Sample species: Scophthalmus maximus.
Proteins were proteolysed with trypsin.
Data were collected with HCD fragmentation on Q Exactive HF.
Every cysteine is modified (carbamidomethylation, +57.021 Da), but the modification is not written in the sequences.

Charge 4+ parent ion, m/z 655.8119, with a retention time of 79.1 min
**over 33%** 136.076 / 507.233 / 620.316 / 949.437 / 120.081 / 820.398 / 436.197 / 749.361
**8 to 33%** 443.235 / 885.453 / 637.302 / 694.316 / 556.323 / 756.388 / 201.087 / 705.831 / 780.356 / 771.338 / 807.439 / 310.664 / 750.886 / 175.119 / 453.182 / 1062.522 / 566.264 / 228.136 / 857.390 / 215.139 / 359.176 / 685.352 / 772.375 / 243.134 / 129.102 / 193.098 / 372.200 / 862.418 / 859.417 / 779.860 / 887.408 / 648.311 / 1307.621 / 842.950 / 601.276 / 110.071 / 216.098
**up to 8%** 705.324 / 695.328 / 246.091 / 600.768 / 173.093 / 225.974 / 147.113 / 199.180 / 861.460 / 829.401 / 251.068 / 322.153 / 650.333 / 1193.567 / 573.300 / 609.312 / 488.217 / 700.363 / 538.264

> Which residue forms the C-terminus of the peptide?
It is arginine (R).

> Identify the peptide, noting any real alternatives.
{"FSAM[Oxidation]LAGYQNTINMLEAELANM[Oxidation]R": "99%"}

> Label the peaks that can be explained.
175.119 y1, 322.153 y2, 436.197 y3, 507.233 y4, 620.316 y5, 310.664 y5 2+, 749.361 y6, 820.398 y7, 949.437 y8, 1062.522 y9, 1193.567 y10, 1307.621 y11, 453.182 b4, 566.264 b5, 637.302 b6, 694.316 b7, 857.390 b8, 372.200 y3-CH4SO, 443.235 y4-CH4SO, 556.323 y5-CH4SO, 573.300 b6-CH4SO, 173.093 internal EA-CO, 201.087 internal EA, 215.139 internal TI, 216.098 internal NT, 228.136 internal IN, 243.134 internal LE, 246.091 internal NM, 359.176 internal INM, 488.217 internal NMLE, 120.081 immonium F, 136.076 immonium Y